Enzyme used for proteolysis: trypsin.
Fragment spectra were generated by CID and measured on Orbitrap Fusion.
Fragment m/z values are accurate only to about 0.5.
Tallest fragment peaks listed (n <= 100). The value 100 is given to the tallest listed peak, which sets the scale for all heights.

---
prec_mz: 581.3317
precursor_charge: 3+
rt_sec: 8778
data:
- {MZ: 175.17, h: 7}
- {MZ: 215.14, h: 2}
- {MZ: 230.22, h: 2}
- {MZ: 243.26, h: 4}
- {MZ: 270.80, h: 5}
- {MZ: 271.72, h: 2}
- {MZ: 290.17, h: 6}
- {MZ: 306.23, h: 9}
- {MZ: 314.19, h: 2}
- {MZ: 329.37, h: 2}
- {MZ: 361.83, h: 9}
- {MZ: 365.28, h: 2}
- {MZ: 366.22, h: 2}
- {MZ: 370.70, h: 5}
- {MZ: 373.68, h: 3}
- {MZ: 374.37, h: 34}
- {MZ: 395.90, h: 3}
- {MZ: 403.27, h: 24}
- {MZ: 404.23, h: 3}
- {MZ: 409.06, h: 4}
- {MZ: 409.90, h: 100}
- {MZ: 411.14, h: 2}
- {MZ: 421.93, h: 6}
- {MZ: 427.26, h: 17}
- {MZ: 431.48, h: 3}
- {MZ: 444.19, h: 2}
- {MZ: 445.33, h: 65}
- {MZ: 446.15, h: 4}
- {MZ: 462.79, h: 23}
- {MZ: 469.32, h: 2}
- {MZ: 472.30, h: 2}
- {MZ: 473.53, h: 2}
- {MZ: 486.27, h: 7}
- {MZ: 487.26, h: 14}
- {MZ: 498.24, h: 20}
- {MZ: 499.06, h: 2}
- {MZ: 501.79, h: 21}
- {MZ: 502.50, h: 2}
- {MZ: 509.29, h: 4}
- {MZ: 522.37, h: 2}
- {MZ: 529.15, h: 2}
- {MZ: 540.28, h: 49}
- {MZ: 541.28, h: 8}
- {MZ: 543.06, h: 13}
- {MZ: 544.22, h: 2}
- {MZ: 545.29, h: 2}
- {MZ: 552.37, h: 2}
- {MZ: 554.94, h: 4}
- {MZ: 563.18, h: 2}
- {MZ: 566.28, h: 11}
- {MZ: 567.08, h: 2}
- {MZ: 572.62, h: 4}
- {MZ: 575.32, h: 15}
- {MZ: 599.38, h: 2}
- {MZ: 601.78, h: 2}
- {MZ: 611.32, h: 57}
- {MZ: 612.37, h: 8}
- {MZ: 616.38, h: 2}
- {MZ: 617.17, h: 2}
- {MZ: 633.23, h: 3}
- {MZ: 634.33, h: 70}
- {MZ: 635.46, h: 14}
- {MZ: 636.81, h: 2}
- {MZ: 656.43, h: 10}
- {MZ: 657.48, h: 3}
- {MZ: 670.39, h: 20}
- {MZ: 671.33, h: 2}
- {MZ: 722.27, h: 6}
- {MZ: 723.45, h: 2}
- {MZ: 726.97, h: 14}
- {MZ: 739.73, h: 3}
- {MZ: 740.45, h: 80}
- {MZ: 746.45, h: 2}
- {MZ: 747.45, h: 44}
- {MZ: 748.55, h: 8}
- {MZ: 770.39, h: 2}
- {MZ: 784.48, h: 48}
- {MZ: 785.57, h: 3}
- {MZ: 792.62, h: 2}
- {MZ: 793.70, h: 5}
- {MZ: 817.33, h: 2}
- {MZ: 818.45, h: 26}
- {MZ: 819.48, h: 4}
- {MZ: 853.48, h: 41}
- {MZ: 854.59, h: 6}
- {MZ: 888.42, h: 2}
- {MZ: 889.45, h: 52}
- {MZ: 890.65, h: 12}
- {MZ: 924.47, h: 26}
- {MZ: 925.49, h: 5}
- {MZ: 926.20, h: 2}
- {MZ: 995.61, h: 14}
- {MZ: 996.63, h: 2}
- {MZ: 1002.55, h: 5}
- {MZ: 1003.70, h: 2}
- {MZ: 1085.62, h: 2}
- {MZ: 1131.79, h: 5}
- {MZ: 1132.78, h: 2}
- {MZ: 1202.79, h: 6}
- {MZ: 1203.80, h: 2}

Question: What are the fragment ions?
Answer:
m/z 175.17: y1 +R
m/z 290.17: y2 +D
m/z 403.27: y3 +L
m/z 540.28: y4 +H
m/z 270.80: y4++
m/z 611.32: y5 +A
m/z 306.23: y5++
m/z 740.45: y6 +E
m/z 370.70: y6++
m/z 853.48: y7 +L
m/z 427.26: y7++
m/z 924.47: y8 +A
m/z 462.79: y8++
m/z 995.61: y9 +A
m/z 498.24: y9++
m/z 554.94: y10++ +I
m/z 329.37: b1 +[TMT6plex]-V
m/z 487.26: b3 +SA
m/z 634.33: b4 +F
m/z 747.45: b5 +I
m/z 374.37: b5++
m/z 818.45: b6 +A
m/z 409.90: b6++
m/z 889.45: b7 +A
m/z 445.33: b7++
m/z 1002.55: b8 +L
m/z 501.79: b8++
m/z 1131.79: b9 +E
m/z 566.28: b9++
m/z 1202.79: b10 +A
m/z 670.39: b11++ +H
m/z 726.97: b12++ +L
m/z 784.48: b13++ +D
m/z 722.27: y6-H2O
m/z 575.32: parent-H2O+++
m/z 404.23: y3 13C
m/z 541.28: y4 13C
m/z 612.37: y5 13C
m/z 635.46: b4 13C
m/z 723.45: y6-H2O 13C
m/z 748.55: b5 13C
m/z 819.48: b6 13C
m/z 854.59: y7 13C
m/z 890.65: b7 13C
m/z 925.49: y8 13C
m/z 996.63: y9 13C
m/z 1003.70: b8 13C
m/z 1132.78: b9 13C
m/z 1203.80: b10 13C

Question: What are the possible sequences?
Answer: [TMT6plex]-VSAFIAALEAHLDR
Probability: 0.99

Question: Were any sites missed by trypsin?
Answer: Zero.

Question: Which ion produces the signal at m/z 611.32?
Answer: Assignment for m/z 611.32: y5, i.e. the last 5 residues (AHLDR), charge 1+.

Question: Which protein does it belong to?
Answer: DNA polymerase phi (PAPYR_5822, A0ABQ8UJM9), residues 365 to 378.